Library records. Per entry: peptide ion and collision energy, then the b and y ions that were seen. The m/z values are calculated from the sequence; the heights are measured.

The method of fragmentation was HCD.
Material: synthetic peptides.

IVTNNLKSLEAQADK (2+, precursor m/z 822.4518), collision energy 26
147.113 13 y1+
213.160 18 b2+
262.140 14 y2+
314.207 5 b3+
333.177 19 y3+
461.235 8 y4+
532.273 21 y5+
542.293 13 b5+
608.830 2 y11++
655.377 12 b6+
656.367 5 b12++
661.315 10 y6+
665.852 15 y12++
691.886 1 b13++
716.376 100 y13++
749.399 8 b14++
765.910 18 y14++
774.399 8 y7+
783.472 4 b7+
861.431 42 y8+
870.504 2 b8+
983.588 2 b9+
989.526 35 y9+
1102.610 12 y10+
1112.631 12 b10+
1183.668 2 b11+
1216.653 9 y11+
1311.727 7 b12+
1330.696 3 y12+
1431.744 7 y13+
1497.791 7 b14+

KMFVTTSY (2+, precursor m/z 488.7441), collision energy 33
182.081 100 y1+
260.143 4 b2+
269.113 45 y2+
370.161 3 y3+
398.207 4 b7++
407.211 15 b3+
506.280 18 b4+
607.327 6 b5+
708.375 7 b6+
795.407 7 b7+

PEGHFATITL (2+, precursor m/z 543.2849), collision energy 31
132.102 28 y1+
227.103 6 b2+
233.150 100 y2+
284.124 4 b3+
284.629 8 b5++
320.148 23 b6++
370.672 32 b7++
421.183 24 b4+
427.214 4 b8++
477.738 10 b9++
568.251 25 b5+
639.289 28 b6+
740.336 65 b7+
853.420 30 b8+
954.468 9 b9+

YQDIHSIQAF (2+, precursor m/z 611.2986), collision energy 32
166.086 100 y1+
237.123 27 y2+
292.129 18 b2+
329.153 2 b5++
365.182 2 y3+
372.669 9 b6++
407.156 14 b3+
429.211 4 b7++
493.241 4 b8++
520.240 6 b4+
657.299 14 b5+
702.357 3 y6+
744.331 25 b6+
857.415 16 b7+
930.468 5 y8+
985.474 15 b8+
1056.511 6 b9+
1058.526 3 y9+

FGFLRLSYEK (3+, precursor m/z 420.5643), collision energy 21
147.113 2 y1+
205.097 6 b2+
398.222 1 y6++
454.764 8 y7++
528.298 34 y8++
556.809 100 y9++

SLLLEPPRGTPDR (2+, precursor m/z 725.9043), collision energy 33
175.119 66 y1+
201.123 25 b2+
314.207 31 b3+
387.199 4 y3+
427.292 6 b4+
448.241 100 y8++
488.246 2 y4+
512.762 4 y9++
545.268 6 y5+
556.334 2 b5+
569.304 4 y10++
625.846 5 y11++
682.388 2 y12++
895.474 8 y8+
906.541 2 b8+
1024.517 1 y9+
1064.610 2 b10+
1137.601 2 y10+
1276.690 37 b12+

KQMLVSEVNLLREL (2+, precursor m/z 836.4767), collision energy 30
132.102 30 y1+
257.161 17 b2+
388.201 23 b3+
417.246 13 y3+
501.285 23 b4+
530.330 13 y4+
600.354 32 b5+
643.414 4 y5+
687.386 9 b6+
706.408 9 b12++
757.457 21 y6+
770.929 15 b13++
772.429 6 y13++
816.428 6 b7+
856.525 23 y7+
915.497 6 b8+
985.568 21 y8+
1072.600 100 y9+
1171.668 62 y10+
1284.752 34 y11+
1415.793 47 y12+
1543.851 6 y13+

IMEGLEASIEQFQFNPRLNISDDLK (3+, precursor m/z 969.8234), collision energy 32
147.113 39 y1+
245.132 61 b2+
260.197 100 y2+
374.174 12 b3+
375.224 41 y3+
431.196 45 b4+
490.251 18 y4+
577.283 27 y5+
585.828 16 y10++
642.849 12 y11++
690.367 18 y6+
780.412 12 y13++
804.410 14 y7+
853.947 18 y14++
917.976 20 y15++
982.497 51 y16++
1039.039 24 y17++
1082.555 61 y18++
1109.552 18 b19++
1118.074 37 y19++
1170.648 47 y10+
1182.595 33 y20++
1267.648 24 y22++
1284.691 27 y11+
1332.169 12 y23++
1431.759 24 y12+
1559.818 22 y13+

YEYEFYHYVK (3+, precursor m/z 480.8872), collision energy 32
147.113 48 y1+
246.181 18 y2+
273.655 5 y4++
293.113 100 b2+
355.187 6 y5++
409.245 42 y3+
428.721 22 y6++
456.177 3 b3+
493.243 9 y7++
546.303 53 y4+
574.774 23 y8++
585.219 2 b4+
639.295 4 y9++
709.367 44 y5+
856.435 71 y6+
985.478 38 y7+
1032.410 3 b7+
1148.541 2 y8+

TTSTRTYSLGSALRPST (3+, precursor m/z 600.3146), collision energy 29
120.066 12 y1+
203.103 23 b2+
207.098 2 y2+
290.135 6 b3+
304.150 12 y3+
322.690 2 y6++
366.206 3 y7++
394.717 2 y8++
449.717 4 b8++
460.251 21 y4+
506.259 3 b9++
534.770 2 b10++
547.283 4 b5+
573.336 48 y5+
578.286 1 b11++
644.373 32 y6+
648.331 4 b6+
704.881 2 y13++
731.405 35 y7+
748.397 14 b14++
755.405 10 y14++
788.426 92 y8+
798.921 100 y15++
811.394 8 b7+
840.439 12 b16++
849.444 13 y16++
898.427 35 b8+
901.510 6 y9+
988.542 6 y10+
1011.511 11 b9+
1068.532 8 b10+
1155.564 1 b11+
1226.601 2 b12+

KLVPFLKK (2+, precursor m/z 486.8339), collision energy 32
147.113 19 y1+
242.186 31 b2+
275.208 22 y2+
316.710 4 y5++
341.255 24 b3+
366.244 2 y6++
388.292 13 y3+
422.786 1 y7++
535.360 5 y4+
585.376 12 b5+
632.413 100 y5+
698.460 10 b6+
731.481 48 y6+
826.555 4 b7+
844.565 32 y7+